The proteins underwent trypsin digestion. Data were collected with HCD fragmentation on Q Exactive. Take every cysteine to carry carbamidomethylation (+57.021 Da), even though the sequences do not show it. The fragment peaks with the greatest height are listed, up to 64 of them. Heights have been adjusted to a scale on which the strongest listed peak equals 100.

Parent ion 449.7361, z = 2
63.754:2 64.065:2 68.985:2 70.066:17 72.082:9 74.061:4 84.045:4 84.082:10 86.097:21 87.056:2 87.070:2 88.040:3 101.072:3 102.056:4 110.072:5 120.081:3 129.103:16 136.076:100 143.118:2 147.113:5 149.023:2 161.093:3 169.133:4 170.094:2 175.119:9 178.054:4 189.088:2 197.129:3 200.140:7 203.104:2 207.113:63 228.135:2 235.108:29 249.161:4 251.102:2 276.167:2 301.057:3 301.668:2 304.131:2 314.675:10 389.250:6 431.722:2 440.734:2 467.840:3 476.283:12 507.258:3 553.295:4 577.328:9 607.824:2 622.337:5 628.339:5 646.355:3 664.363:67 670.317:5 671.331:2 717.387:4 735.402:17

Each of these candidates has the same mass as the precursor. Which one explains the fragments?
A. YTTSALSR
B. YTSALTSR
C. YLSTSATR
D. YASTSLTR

Option D: YASTSLTR.

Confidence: secure
Marked peaks:
74.061: T immonium
86.097: L/I immonium
136.076: Y immonium
161.093: ST-CO internal
175.119: y1
189.088: ST internal
207.113: a2
235.108: b2
276.167: y2
304.131: b3-H2O
389.250: y3
440.734: precursor-H2O++
476.283: y4
577.328: y5
646.355: y6-H2O
664.363: y6
717.387: y7-H2O
735.402: y7